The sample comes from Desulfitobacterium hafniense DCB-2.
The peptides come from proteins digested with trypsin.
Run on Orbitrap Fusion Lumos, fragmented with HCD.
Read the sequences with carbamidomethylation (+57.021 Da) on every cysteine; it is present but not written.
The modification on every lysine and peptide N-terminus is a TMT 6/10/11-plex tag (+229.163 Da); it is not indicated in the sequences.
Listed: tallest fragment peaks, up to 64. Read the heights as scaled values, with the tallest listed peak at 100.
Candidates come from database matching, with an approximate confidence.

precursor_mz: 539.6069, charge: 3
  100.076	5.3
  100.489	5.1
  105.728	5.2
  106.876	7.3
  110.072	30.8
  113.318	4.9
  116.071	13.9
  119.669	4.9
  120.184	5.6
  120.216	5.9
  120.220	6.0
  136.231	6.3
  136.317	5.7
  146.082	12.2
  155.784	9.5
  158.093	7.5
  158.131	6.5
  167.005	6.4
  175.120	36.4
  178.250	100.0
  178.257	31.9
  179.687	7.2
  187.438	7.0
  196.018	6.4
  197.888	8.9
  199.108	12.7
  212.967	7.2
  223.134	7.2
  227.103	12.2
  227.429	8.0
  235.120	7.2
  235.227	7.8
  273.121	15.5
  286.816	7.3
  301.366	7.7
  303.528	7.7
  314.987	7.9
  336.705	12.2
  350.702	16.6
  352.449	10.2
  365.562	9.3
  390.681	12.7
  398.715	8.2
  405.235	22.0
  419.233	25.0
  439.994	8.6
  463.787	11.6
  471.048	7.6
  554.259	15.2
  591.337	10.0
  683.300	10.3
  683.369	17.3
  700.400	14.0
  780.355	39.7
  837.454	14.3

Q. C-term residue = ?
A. R, arginine.

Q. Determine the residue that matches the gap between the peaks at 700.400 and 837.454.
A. It works out to 137.054, which fits histidine (H) (residue mass 137.059).

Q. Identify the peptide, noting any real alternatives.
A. RNAEHPEYTDR - very strong, 99%

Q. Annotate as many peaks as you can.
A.
- 780.355: y6
- 175.120: y1
- 110.072: imm(H)
- 419.233: b5²⁺
- 683.369: b4-NH3
- 350.702: b4²⁺
- 273.121: y2-NH3
- 554.259: y4
- 837.454: b5
- 700.400: b4
- 390.681: y6²⁺
- 683.300: y5
- 158.093: y1-NH3